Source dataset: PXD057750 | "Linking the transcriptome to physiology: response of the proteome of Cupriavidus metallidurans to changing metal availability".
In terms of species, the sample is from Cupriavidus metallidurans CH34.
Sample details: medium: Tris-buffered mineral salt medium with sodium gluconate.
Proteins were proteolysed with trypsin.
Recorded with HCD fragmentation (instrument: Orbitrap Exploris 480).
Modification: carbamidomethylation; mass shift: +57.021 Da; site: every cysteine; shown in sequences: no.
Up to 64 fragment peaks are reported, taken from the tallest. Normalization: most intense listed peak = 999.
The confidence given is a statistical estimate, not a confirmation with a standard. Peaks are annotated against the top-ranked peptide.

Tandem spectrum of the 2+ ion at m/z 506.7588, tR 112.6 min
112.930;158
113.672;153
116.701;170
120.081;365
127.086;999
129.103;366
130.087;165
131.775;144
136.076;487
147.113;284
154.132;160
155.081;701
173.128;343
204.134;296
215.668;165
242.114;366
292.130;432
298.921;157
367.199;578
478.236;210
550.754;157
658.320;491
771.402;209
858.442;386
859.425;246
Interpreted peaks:
  127.086 a(2)
  129.103 y(1)-H2O
  130.087 y(1)-NH3
  136.076 imm Y
  147.113 y(1)
  155.081 b(2)
  204.134 y(2)
  242.114 b(3)
  292.130 int(YQ)
  367.199 y(3)
  478.236 y(4)-NH3
  658.320 y(5)
  771.402 y(6)
  858.442 y(7)
Matches: {"GPSLYQYGK": 0.99}
Elemental formula: C47H69N11O14
Mass error: +0.5 ppm
Intensity explained: 73%
Backbone bonds with an ion: 6 of 8
Residues the ladder does not order: G1-P2, Y5-Q6